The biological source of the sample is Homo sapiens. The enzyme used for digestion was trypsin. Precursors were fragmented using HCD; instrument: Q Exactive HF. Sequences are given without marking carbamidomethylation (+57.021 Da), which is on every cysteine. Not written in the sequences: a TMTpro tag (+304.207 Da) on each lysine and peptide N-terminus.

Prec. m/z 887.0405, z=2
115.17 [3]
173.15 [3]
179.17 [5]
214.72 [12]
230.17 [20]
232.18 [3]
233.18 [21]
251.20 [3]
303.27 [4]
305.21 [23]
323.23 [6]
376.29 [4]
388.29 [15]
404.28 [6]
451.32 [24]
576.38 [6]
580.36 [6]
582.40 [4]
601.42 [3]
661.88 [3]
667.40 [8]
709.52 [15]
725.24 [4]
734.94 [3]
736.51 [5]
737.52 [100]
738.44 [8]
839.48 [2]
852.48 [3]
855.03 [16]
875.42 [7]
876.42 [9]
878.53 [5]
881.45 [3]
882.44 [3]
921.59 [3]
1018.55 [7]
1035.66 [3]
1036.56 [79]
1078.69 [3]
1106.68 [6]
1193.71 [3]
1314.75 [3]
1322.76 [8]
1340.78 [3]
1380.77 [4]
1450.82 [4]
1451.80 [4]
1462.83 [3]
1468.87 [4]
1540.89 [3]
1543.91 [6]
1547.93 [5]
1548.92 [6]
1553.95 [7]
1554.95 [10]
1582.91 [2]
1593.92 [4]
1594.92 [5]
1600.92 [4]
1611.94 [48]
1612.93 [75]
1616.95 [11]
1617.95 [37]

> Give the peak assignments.
451.32 y(1), 580.36 y(2), 667.40 y(3), 738.44 y(4), 852.48 y(5), 1036.56 y(7), 737.52 b(1), 1035.66 b(4), 1106.68 b(5), 1193.71 b(6), 1322.76 b(7), 661.88 b(7)²⁺, 1018.55 y(7)-H2O, 709.52 a(1), 1078.69 a(5), 878.53 precursor-NH3²⁺, 305.21 intact tag

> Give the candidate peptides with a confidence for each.
KPSNASEK - very strong